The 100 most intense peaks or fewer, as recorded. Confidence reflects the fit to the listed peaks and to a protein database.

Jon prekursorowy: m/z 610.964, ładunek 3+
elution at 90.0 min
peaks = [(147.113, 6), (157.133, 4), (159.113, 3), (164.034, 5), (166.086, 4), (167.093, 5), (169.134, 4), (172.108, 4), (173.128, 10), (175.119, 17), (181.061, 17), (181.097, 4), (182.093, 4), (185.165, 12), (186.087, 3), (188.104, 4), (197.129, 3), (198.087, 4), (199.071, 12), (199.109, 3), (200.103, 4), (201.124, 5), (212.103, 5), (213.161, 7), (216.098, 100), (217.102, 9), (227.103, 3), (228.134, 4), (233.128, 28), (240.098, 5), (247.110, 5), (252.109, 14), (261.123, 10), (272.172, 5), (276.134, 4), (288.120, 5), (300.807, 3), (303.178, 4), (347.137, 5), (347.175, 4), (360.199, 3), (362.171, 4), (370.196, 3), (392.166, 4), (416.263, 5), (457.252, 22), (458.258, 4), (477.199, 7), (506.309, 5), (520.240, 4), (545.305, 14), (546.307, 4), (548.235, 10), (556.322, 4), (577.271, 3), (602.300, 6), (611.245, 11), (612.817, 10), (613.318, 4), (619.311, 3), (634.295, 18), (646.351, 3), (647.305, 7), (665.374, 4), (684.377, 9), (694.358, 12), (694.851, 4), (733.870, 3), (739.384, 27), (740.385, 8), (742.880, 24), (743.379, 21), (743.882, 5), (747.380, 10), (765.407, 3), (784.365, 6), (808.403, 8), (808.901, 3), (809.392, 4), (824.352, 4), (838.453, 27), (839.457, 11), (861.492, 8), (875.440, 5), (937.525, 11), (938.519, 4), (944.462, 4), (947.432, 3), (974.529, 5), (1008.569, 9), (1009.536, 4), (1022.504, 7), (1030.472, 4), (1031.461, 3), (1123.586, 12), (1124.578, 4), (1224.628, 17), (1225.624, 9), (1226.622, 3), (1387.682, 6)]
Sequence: SQMPYTDAVVH[Carbamidomethyl]EIQR, 90%
Modifications: carbamidomethylation on H11 | Calculated mass: 1829.8730 Da | Share of listed intensity explained: 59% | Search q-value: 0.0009 | Protein: Cytochrome P450 2C11 (Cyp2c11, P08683) | Position in protein: 343-357 | Protein's organism: Rattus norvegicus | Precursor neutral mass: 1829.870 Da | Order not shown by the fragments: S1-Q2
Labelled peaks: 175.12 [y1]; 188.10 [a2]; 198.09 [b2-H2O]; 199.07 [b2-NH3]; 216.10 [b2]; 217.10 [b2 isotope]; 233.13 [int(PY-CO)]; 261.12 [int(PY)]; 288.12 [int(TDA)]; 303.18 [y2]; 347.14 [b3]; 362.17 [int(PYT)]; 370.20 [y5++]; 392.17 [int(MPY)]; 416.26 [y3]; 477.20 [int(PYTD)]; 545.31 [y4]; 546.31 [y4 isotope]; 548.24 [int(PYTDA)]; 612.82 [y10++]; 613.32 [y10++ isotope]; 647.31 [int(PYTDAV)]; 694.36 [y11++]; 733.87 [y12-H2O++]; 739.38 [y5]; 740.39 [y5 isotope]; 742.88 [y12++]; 743.38 [y12++ isotope]; 743.88 [y12++ 2nd isotope]; 808.40 [y13++]; 808.90 [y13++ isotope]; 838.45 [y6]; 839.46 [y6 isotope]; 937.53 [y7]; 1008.57 [y8]; 1123.59 [y9]; 1224.63 [y10]; 1225.62 [y10 isotope]; 1226.62 [y10 2nd isotope]; 1387.68 [y11]

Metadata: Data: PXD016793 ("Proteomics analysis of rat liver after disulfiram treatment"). Species: Rattus norvegicus. Conditions of this sample: strain: Sprague-Dawley; material: liver; treatment: none (standard diet alone); dose: 0 mg/kg body weight; medium: standard diet; time: 12 weeks. The protease used was trypsin. Acquisition details: instrument Q Exactive, fragmentation HCD.